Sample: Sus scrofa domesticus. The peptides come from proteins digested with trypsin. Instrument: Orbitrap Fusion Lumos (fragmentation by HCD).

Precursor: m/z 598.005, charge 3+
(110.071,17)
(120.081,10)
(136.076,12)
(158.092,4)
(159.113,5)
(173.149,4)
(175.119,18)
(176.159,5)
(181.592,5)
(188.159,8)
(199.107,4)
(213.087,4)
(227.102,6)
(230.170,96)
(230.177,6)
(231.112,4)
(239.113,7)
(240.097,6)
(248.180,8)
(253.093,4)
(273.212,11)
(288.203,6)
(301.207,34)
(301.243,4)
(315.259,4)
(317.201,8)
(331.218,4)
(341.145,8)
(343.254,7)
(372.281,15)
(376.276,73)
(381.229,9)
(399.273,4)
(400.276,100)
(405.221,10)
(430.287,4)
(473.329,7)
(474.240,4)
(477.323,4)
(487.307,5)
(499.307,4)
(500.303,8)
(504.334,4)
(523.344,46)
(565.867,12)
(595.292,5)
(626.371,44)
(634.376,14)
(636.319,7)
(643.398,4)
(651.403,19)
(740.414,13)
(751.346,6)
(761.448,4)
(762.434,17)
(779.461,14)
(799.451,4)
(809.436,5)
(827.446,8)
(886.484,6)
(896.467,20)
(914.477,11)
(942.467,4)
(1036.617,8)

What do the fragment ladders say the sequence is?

Taking the precursor at m/z 598.005 with its charge of 3+, we get a neutral mass of 1790.993 Da.

y ions in order from the C-terminus, measured from water plus a proton (19.018):
y1 376.276: +357.258 = K(+229.16)
y2 523.344: +147.068 = F
y3 651.403: +128.059 = Q
y4 779.461: +128.058 = Q
Intact peptide (MH+) less the final y ion: 1012.54 = a gap, not read here

b ladder, starting at 1.007 for a proton, read from the N-terminus:
b1 301.207: +300.200 = A with the terminal +229.16
b2 400.276: +99.069 = V
b4 626.371: +226.095 = perhaps E + P (order unknown)
b5 740.414: +114.043 = N
b6 827.446: +87.032 = S
b7 914.477: +87.031 = S

Between the cleavages of b 914.477 and y 779.461, by the precursor mass: 99.07 = V

Reading, N- to C-terminus: [TMT6plex]-AV{226.095}NSSVQQFK[TMT6plex] (unresolved stretches are given as masses).

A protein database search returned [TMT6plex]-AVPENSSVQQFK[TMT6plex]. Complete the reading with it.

Gap 226.095 -> PE (226.095)
The whole peptide comes to 1790.993 Da, against 1790.993 measured.

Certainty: secure, 99%
Fragment matches: 120.081: F immonium, 199.107: int. PE-CO, 227.102: int. PE, 230.170: intact tag, 273.212: a1+, 301.207: b1+, 341.145: int. PEN, 372.281: a2+, 376.276: y1+, 400.276: b2+, 523.344: y2+, 626.371: b4+, 634.376: y3-NH3+, 651.403: y3+, 740.414: b5+, 761.448: y4-H2O+, 762.434: y4-NH3+, 779.461: y4+, 799.451: a6+, 809.436: b6-H2O+, 827.446: b6+, 886.484: a7+, 896.467: b7-H2O+, 914.477: b7+